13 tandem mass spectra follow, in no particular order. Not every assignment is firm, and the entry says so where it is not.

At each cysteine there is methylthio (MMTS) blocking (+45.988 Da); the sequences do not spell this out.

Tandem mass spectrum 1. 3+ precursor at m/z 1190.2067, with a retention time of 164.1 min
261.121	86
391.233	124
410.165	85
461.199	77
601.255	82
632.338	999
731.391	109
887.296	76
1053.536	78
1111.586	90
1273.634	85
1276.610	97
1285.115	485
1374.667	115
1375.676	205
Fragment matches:
mz,ion
391.233,y3 +PFK
632.338,y6 +PGS
1053.536,y10
1273.634,y12 +YG
1374.667,y13 +T
1285.115,y24++
887.296,b8
1276.610,y24-NH3++
261.121,int PY
461.199,int PYEA
Call: DGSCSVEYIPYEAGTYSLNVTYGGHQVPGSPFK, tentative, 60%; or other, tentative, 40%

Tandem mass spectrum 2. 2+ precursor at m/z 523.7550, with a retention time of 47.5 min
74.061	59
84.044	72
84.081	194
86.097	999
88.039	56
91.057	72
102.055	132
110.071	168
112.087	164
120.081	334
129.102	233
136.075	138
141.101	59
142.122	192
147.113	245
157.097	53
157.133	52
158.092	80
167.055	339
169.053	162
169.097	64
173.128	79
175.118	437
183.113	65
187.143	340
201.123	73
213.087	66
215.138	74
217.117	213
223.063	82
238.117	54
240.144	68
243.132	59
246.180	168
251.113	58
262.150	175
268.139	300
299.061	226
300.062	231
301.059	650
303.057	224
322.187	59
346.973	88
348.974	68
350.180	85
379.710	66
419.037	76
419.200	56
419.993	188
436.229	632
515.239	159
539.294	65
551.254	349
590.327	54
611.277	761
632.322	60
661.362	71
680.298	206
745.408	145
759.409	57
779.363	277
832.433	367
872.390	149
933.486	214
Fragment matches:
mz,ion
175.118,y1 +R
436.229,y3 +FN
551.254,y4 +D
680.298,y5 +E
779.363,y6 +V
268.139,b2 +[Gln->pyro-Glu]-QR
611.277,b5 +VED
872.390,b7 +FN
158.092,y1-NH3
419.200,y3-NH3
251.113,b2-NH3
350.180,b3-NH3
84.044,a1
240.144,a2
515.239,precursor-NH3++
88.039,D immonium
102.055,E immonium
112.087,R-NH3 immonium
120.081,F immonium
Call: [Gln->pyro-Glu]-QRVEDFNR, confident, 99%
Calculated monoisotopic mass: 1045.4941 Da
Precursor error: +1.3 ppm
Share of listed intensity explained: 37%

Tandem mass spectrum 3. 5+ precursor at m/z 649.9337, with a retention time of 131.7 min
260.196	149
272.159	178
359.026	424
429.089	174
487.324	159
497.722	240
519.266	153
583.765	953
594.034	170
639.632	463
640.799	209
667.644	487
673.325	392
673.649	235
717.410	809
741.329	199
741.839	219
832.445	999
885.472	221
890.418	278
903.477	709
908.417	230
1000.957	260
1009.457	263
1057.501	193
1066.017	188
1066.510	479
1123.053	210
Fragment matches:
mz,ion
260.196,y2 +LK
487.324,y4 +NL
717.410,y6 +TE
832.445,y7 +D
903.477,y8 +A
272.159,b3 +TAV
583.765,b10++
741.329,b13++ +ISD
890.418,b16++ +LGQ
639.632,b17+++ +H
1009.457,b18++ +T
673.325,b18+++
1066.017,b19++ +L
885.472,y8-H2O
1000.957,b18-NH3++
1057.501,b19-NH3++
Call: TAVIDHHNYDISDLGQHTLIVADTENLLK, fairly confident, 90%
Calculated monoisotopic mass: 3244.6364 Da
Precursor error: -1.3 ppm
Share of listed intensity explained: 66%

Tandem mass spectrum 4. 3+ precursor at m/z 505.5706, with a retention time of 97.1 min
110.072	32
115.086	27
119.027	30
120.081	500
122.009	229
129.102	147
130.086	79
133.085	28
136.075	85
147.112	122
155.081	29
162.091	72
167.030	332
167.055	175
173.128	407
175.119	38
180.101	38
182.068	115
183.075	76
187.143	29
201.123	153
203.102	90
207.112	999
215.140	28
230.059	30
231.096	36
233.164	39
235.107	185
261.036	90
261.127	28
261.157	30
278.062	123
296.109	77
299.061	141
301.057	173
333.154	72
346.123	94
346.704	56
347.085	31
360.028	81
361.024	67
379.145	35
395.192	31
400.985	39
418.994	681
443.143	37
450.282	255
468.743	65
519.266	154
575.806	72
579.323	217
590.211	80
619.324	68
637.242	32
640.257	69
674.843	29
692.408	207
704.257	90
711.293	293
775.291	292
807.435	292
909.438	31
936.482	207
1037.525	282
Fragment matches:
mz,ion
147.112,y1 +K
450.282,y3 +FR
579.323,y4 +E
692.408,y5 +L
346.704,y5++
807.435,y6 +D
936.482,y7 +E
468.743,y7++
1037.525,y8 +T
519.266,y8++
575.806,y9++ +L
619.324,y10++ +S
278.062,b2 +CQ
129.102,y1-H2O
130.086,y1-NH3
674.843,y11-NH3++
261.036,b2-NH3
347.085,b3-H2O
122.009,a1
346.123,int TED
120.081,F immonium
Call: CQSLTEDLEFRK, confident, 99%
Calculated monoisotopic mass: 1513.6905 Da
Precursor error: -0.3 ppm
Share of listed intensity explained: 38%

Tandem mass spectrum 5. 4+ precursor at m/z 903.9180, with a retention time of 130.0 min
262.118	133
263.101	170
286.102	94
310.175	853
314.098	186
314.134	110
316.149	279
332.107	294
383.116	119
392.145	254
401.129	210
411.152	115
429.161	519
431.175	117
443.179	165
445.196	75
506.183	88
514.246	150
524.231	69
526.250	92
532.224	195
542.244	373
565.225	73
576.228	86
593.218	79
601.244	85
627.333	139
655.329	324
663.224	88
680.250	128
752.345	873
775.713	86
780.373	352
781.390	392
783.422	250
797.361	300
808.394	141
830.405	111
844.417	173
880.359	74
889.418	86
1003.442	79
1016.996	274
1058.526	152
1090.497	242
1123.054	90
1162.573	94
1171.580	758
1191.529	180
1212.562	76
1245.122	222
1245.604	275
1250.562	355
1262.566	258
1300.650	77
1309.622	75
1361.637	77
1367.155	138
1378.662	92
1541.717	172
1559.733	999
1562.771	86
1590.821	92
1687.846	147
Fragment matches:
mz,ion
310.175,y2 +YK
526.250,y4 +TD
752.345,y6 +PE
889.418,y7 +H
1003.442,y8 +N
1090.497,y9 +S
1191.529,y10 +T
1262.566,y11 +A
1361.637,y12 +V
1559.733,y14 +PT
780.373,y14++
1687.846,y15 +K
844.417,y15++
1058.526,y19++
1123.054,y20++ +E
1171.580,y21++ +P
781.390,y21+++
1245.122,y22++ +F
830.405,y22+++
1309.622,y23++ +E
1367.155,y24++ +D
316.149,b3 +SID
431.175,b4 +D
532.224,b5 +T
880.359,b8 +SNF
1541.717,y14-H2O
1162.573,y21-H2O++
1300.650,y23-H2O++
601.244,b6-H2O
262.118,int NF
263.101,int FD
314.098,int DDT-H2O
314.134,int PES
332.107,int DDT
392.145,int FDE
429.161,int PESD
443.179,int PETD
445.196,int IDDT
542.244,int PESDI
655.329,int PESDIL
Call: SIDDTSNFDEFPESDILKPTVATSNHPETDYK, confident, 99%
Calculated monoisotopic mass: 3611.6427 Da
Precursor error: +0.0 ppm
Share of listed intensity explained: 74%

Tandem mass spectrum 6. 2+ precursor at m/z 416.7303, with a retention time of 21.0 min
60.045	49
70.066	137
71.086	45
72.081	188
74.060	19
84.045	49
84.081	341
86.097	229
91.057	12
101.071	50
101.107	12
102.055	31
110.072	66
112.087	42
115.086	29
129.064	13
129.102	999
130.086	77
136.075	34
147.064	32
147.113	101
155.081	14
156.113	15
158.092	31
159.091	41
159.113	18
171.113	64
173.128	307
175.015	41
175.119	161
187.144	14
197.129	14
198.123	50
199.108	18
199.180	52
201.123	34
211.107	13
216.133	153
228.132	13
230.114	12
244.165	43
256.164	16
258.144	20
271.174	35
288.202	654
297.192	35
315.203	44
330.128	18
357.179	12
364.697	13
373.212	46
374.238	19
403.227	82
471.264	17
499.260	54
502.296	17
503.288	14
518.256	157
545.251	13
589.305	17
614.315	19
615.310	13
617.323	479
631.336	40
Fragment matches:
mz,ion
175.119,y1 +R
288.202,y2 +L
403.227,y3 +D
518.256,y4 +D
617.323,y5 +V
373.212,y6++ +K
216.133,b2 +SK
315.203,b3 +V
545.251,b5 +DD
158.092,y1-NH3
271.174,y2-NH3
364.697,y6-NH3++
198.123,b2-H2O
199.108,b2-NH3
297.192,b3-H2O
60.045,a1
330.128,int VDD
72.081,V immonium
84.081,K-NH3 immonium
86.097,L/I immonium
101.107,K immonium
112.087,R-NH3 immonium
Call: SKVDDLR, confident, 99%
Calculated monoisotopic mass: 831.4450 Da
Precursor error: +1.2 ppm
Share of listed intensity explained: 52%

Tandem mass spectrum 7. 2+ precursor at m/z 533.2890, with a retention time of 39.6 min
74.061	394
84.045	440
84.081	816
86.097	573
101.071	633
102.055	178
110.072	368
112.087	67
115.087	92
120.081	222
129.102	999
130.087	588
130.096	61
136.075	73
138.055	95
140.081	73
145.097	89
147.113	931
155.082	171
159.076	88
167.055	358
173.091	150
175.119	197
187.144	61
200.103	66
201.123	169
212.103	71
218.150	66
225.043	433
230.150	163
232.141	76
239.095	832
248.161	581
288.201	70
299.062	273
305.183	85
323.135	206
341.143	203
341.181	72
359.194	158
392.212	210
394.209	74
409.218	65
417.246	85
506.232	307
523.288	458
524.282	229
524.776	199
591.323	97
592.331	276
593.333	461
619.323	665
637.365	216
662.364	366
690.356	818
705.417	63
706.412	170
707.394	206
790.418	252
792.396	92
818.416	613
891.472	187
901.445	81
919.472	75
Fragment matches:
mz,ion
147.113,y1 +K
248.161,y2 +T
506.232,b4
619.323,b5 +L
690.356,b6 +A
818.416,b7 +Q
919.472,b8 +T
129.102,y1-H2O
130.087,y1-NH3
230.150,y2-H2O
359.194,y3-NH3
901.445,b8-H2O
591.323,a5
662.364,a6
790.418,a7
891.472,a8
524.282,precursor-H2O++
524.776,precursor-NH3++
74.061,T immonium
84.045,Q-NH3 immonium
84.081,K-NH3 immonium
86.097,L/I immonium
101.071,Q immonium
112.087,R-NH3 immonium
120.081,F immonium
Call: RDSFLAQTK, confident, 99%
Calculated monoisotopic mass: 1064.5615 Da
Precursor error: +1.9 ppm
Share of listed intensity explained: 60%

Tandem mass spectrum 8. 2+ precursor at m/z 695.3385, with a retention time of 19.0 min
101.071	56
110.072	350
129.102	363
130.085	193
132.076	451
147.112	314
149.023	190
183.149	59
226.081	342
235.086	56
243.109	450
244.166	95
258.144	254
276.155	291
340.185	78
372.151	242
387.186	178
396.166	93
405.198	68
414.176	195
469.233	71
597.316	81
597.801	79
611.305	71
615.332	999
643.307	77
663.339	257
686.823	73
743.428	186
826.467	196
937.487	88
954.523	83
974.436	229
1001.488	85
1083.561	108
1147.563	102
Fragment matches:
mz,ion
147.112,y1 +K
276.155,y2 +E
405.198,y3 +E
615.332,y5 +PL
743.428,y6 +K
1147.563,y9 +EQM[Oxidation]
243.109,b2 +NQ
372.151,b3 +E
129.102,y1-H2O
130.085,y1-NH3
258.144,y2-H2O
387.186,y3-H2O
597.316,y5-H2O
826.467,y7-CH4SO
954.523,y8-CH4SO
1001.488,y8-NH3
1083.561,y9-CH4SO
226.081,b2-NH3
663.339,precursor-CH4SO++
686.823,precursor-NH3++
340.185,int PLE
101.071,Q immonium
Call: NQEQM[Oxidation]KPLEEK, confident, 99%
Calculated monoisotopic mass: 1388.6606 Da
Precursor error: +1.3 ppm
Share of listed intensity explained: 70%

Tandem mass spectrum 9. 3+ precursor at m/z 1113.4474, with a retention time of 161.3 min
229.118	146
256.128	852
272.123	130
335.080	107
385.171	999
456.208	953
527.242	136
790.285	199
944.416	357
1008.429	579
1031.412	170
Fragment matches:
mz,ion
1008.429,y9
256.128,b3 +[Acetyl]-AAA
385.171,b4 +E
456.208,b5 +A
527.242,b6 +A
790.285,b8 +NC
229.118,int EV
272.123,int AAE
Call: [Acetyl]-AAAEAANCIM[Oxidation]EVSCGQAESSEKPNAEDM[Oxidation]TSK, tentative, 60%; or other, tentative, 40%

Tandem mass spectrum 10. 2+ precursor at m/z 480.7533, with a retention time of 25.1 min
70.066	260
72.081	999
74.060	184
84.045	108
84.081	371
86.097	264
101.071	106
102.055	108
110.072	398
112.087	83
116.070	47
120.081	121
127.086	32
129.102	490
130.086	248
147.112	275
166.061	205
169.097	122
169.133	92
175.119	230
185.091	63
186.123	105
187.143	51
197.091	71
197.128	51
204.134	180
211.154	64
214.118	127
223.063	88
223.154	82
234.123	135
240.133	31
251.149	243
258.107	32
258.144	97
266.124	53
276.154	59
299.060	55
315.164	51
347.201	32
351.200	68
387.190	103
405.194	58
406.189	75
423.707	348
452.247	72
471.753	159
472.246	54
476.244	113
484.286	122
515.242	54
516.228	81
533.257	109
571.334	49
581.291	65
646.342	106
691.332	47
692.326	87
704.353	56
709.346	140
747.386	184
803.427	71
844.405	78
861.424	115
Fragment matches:
mz,ion
147.112,y1 +K
276.154,y2 +E
405.194,y3 +E
533.257,y4 +Q
646.342,y5 +L
747.386,y6 +T
861.424,y7 +N
214.118,b2 +VN
315.164,b3 +T
129.102,y1-H2O
130.086,y1-NH3
258.144,y2-H2O
387.190,y3-H2O
515.242,y4-H2O
516.228,y4-NH3
844.405,y7-NH3
197.091,b2-NH3
186.123,a2
471.753,precursor-H2O++
472.246,precursor-NH3++
72.081,V immonium
74.060,T immonium
84.045,E-H2O immonium
84.081,K-NH3 immonium
86.097,L/I immonium
101.071,Q immonium
102.055,E immonium
Call: VNTLQEEK, confident, 99%
Calculated monoisotopic mass: 959.4924 Da
Precursor error: -0.3 ppm
Share of listed intensity explained: 54%

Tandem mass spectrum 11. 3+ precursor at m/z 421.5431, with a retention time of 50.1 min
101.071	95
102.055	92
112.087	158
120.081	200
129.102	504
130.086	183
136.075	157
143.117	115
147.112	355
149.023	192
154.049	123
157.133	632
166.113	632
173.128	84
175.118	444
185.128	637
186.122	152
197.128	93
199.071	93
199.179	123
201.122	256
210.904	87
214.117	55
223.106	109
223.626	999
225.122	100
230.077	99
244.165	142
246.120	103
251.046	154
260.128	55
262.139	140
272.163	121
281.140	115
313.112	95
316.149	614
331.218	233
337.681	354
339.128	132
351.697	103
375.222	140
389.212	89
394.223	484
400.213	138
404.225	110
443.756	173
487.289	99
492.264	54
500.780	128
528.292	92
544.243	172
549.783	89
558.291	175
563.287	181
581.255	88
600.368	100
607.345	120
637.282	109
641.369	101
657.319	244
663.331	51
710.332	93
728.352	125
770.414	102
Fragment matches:
mz,ion
175.118,y1 +R
331.218,y2 +R
166.113,y2++
223.626,y3++ +D
281.140,y4++ +D
337.681,y5++ +I
394.223,y6++ +L
443.756,y7++ +V
500.780,y8++ +N
558.291,y9++ +D
544.243,y4-NH3
770.414,y6-NH3
492.264,y8-NH3++
549.783,y9-NH3++
199.071,b2-CH4SO
313.112,b3-CH4SO
112.087,R-NH3 immonium
Call: M[Oxidation]DNVLIDDRR, confident, 99%
Calculated monoisotopic mass: 1261.6085 Da
Precursor error: -0.8 ppm
Share of listed intensity explained: 36%

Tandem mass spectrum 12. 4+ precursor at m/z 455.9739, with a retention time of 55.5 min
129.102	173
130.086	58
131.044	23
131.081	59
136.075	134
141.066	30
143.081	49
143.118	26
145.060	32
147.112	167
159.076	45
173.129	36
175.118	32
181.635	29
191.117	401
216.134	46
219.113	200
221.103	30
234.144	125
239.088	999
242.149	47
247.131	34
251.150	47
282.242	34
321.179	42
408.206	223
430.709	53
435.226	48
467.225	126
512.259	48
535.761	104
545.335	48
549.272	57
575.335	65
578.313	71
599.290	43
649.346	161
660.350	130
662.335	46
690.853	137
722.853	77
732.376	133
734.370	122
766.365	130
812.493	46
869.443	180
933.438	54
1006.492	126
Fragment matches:
mz,ion
147.112,y1 +K
234.144,y2 +S
321.179,y3 +S
408.206,y4 +S
578.313,y6 +GL
649.346,y7 +A
933.438,y9 +HM[Oxidation]
467.225,y9++
535.761,y10++ +H
722.853,y14++
766.365,y15++ +S
219.113,b2 +FA
129.102,y1-H2O
130.086,y1-NH3
216.134,y2-H2O
869.443,y9-CH4SO
435.226,y9-CH4SO++
690.853,y14-CH4SO++
734.370,y15-CH4SO++
191.117,a2
242.149,int AGL
Call: FAASGGFLHHM[Oxidation]AGLSSSK, confident, 99%
Calculated monoisotopic mass: 1819.8676 Da
Precursor error: -0.6 ppm
Share of listed intensity explained: 53%

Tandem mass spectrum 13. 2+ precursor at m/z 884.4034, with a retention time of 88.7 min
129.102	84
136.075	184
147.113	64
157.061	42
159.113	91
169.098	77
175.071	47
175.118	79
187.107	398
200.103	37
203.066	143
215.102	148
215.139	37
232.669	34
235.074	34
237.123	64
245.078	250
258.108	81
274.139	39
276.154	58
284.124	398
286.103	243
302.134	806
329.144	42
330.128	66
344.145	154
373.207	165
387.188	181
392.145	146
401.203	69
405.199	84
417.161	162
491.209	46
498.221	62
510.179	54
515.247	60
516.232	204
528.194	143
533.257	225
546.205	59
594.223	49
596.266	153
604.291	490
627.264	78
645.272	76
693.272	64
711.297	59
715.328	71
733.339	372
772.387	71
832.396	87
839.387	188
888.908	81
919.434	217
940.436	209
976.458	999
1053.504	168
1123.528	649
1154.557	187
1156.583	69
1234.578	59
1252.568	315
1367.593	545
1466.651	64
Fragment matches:
mz,ion
147.113,y1 +K
276.154,y2 +E
405.199,y3 +E
533.257,y4 +Q
604.291,y5 +A
733.339,y6 +E
832.396,y7 +V
919.434,y8 +S
976.458,y9 +G
1123.528,y10 +F
1252.568,y11 +E
1367.593,y12 +D
1466.651,y13 +V
187.107,b2 +VS
302.134,b3 +D
401.203,b4 +V
516.232,b5 +D
645.272,b6 +E
129.102,y1-H2O
387.188,y3-H2O
515.247,y4-H2O
715.328,y6-H2O
169.098,b2-H2O
284.124,b3-H2O
498.221,b5-H2O
627.264,b6-H2O
159.113,a2
274.139,a3
373.207,a4
175.071,int SD-CO
200.103,int AQ
203.066,int SD
215.102,int DV
245.078,int DE
258.108,int QE
329.144,int EAQ
330.128,int DVD
344.145,int VDE
392.145,int DEF
417.161,int SDVD
Call: VSDVDEFGSVEAQEEK, confident, 99%
Calculated monoisotopic mass: 1766.7847 Da
Precursor error: +4.3 ppm
Share of listed intensity explained: 78%

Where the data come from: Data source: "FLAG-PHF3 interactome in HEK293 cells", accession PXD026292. The sample derives from Homo sapiens. Sample details: strain: HEK293T; material: cells (anti-FLAG immunoprecipitate); treatment: empty vector control; time: 48 h after transfection; extract: glycine eluate, trypsin digest. The protease here was trypsin. The measurements used Q Exactive as the mass spectrometer and HCD for fragmentation.